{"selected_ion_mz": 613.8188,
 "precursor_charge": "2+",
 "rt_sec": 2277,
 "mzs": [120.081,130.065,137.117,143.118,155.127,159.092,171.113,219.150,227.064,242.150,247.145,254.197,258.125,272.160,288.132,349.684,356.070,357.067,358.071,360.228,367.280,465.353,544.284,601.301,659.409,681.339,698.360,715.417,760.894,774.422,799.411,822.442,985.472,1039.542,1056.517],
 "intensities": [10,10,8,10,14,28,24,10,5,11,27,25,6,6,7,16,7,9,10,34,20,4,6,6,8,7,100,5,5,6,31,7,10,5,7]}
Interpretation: VAAWTPGPASNR
Posterior probability: 0.99
Other contenders: none found
Modified residues: none
Elemental formula: C54H83N17O16
Calculated mass: 1225.6204 Da
Error: +2.2 ppm
Matched intensity: 53%
Cleavages seen: 6 of 11
Protein: Tonsoku-like protein (TONSL, Q96HA7)
Order not shown by the fragments: V1-A2, P8-R12
Labelled peaks: y5 (544.284) | y6 (601.301) | y7 (698.360) | y7^2 (349.684) | y8 (799.411) | y9 (985.472) | y10 (1056.517) | b2 (171.113) | b3 (242.150) | y7-NH3 (681.339) | a2 (143.118) | int. AW (258.125) | int. WT (288.132) | immonium W (159.092)

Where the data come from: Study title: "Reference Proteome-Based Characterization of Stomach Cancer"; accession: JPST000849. Sample source (organism): Homo sapiens. The sample: strain: MKN-74; material: cells; health: stomach cancer; fraction: fraction 7. Enzyme: trypsin. Setup: Q Exactive, HCD.